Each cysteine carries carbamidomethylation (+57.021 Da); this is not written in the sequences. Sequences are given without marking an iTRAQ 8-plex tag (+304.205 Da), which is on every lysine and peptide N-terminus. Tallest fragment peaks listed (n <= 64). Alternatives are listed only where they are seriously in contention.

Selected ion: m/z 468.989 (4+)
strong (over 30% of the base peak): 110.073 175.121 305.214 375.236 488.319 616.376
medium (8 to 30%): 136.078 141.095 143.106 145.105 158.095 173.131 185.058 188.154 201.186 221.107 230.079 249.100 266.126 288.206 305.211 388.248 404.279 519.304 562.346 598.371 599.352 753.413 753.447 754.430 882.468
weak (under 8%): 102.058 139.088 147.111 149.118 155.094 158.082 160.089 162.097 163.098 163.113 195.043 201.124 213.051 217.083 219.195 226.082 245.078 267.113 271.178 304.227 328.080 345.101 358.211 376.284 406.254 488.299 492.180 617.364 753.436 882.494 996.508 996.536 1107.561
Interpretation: VDNDENEHQLSLR
Confidence: confident
Modifications: only the fixed ones
Monoisotopic mass: 1871.9280 Da
Matched intensity: 43%
Backbone bonds with an ion: 10 of 12
Protein: Nucleophosmin (NPM1, A0ABI7YET5)
Location: 33-45
Measured neutral mass: 1871.927 Da
Assigned peaks:
* 616.38 = y5+
* 175.12 = y1+
* 488.32 = y4+
* 110.07 = immonium H
* 375.24 = y3+
* 404.28 = b1+
* 305.21 = whole tag
* 519.30 = b2+
* 158.10 = y1-NH3+
* 599.35 = y5-NH3+
* 598.37 = y5-H2O+
* 288.21 = y2+
* 882.47 = y7+
* 753.44 = y6+
* 996.51 = y8+
* 271.18 = y2-NH3+
* 1107.56 = y9-H2O+
* 345.10 = DND internal
* 376.28 = a1+
* 358.21 = y3-NH3+

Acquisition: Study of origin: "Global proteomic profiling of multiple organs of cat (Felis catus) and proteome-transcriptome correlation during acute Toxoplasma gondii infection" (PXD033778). Organism(s): Felis catus. Recorded for this sample: time: 7 days post-infection. Proteolytic enzyme: trypsin. The instrument in this experiment was TripleTOF 5600.